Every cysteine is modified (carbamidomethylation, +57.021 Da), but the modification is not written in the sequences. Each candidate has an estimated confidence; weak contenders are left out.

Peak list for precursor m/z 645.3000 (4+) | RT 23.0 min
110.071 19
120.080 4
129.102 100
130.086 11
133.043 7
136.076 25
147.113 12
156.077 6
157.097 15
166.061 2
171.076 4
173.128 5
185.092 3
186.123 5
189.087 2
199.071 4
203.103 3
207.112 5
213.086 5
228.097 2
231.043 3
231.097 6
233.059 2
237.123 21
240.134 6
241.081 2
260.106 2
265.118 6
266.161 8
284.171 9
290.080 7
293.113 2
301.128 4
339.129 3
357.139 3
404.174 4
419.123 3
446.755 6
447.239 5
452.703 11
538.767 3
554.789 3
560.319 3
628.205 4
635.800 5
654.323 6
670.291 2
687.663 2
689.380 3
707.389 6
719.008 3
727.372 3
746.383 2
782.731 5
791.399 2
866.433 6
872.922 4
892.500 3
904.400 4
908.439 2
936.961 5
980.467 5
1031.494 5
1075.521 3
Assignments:
  147.113 y1
  284.171 y2
  447.239 y3
  560.319 y4
  707.389 y5
  892.500 y7
  446.755 y7^2
  554.789 y9^2
  791.399 y13^2
  872.922 y14^2
  908.439 y15^2
  936.961 y16^2
  980.467 y17^2
  687.663 y18^3
  260.106 b2
  129.102 y1-18
  130.086 y1-17
  266.161 y2-18
  654.323 y11-17^2
  419.123 internal CEE
  110.071 Imm-H
  120.080 Imm-F
  133.043 Imm-C(cam)
  136.076 Imm-Y
Suggested sequence: VCEETSGAYEKTDTDGKFLYHK - very high
Calculated monoisotopic mass: 2577.1693 Da
Mass error: +0.6 ppm
Backbone bonds with an ion: 14 of 21
Organism: Homo sapiens
Residues whose order the peaks leave open: V1-C2, E10-D13, T14-D15, G16-K17

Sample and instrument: The biological material was derived from Homo sapiens. Fragmentation used: HCD.